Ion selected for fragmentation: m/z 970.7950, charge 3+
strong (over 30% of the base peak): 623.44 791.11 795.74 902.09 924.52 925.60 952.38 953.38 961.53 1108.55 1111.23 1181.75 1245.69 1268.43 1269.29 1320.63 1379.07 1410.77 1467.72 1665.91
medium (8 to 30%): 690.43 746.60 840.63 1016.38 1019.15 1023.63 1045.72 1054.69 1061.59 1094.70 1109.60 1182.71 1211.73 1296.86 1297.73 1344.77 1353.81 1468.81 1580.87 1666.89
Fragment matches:
y6: 690.43
y9: 961.53
y10: 1108.55
y11: 1245.69
y12: 1344.77
y13++: 746.60
y14++: 795.74
y24++: 1353.81
b9: 1061.59
b12: 1320.63
b15: 1665.91
b16++: 902.09
b18++: 1019.15
b19++: 1054.69
b20++: 1111.23
b23++: 1268.43
b25++: 1379.07
b19-H2O++: 1045.72
y10 13C: 1109.60
b15 13C: 1666.89
Best match: GFGFIER[Label:13C(6)15N(4)]EDGSDVFVHFSAIAEDGYK[Label:13C(6)15N(2)] - 99%
Modifications: a heavy SILAC label on R7 and a heavy SILAC label on K26; Chemical formula: C120[13C]12H186N26[15N]6O42; Calculated monoisotopic mass: 2909.3627 Da; Precursor error: +0.2 ppm; Matched intensity: 53%; Backbone bonds with an ion: 13 of 25; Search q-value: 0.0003; Taxon: Staphylococcus aureus

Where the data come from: The sample was obtained from Staphylococcus aureus subsp. aureus str. Newman. The sample: strain: Newman; material: cells; medium: chemically defined medium without methionine; treatment: methionine addition after methionine deprivation; dose: 10 mM methionine. Digestion of the proteins employed trypsin. The fragment scans are low resolution (about ±0.5 m/z).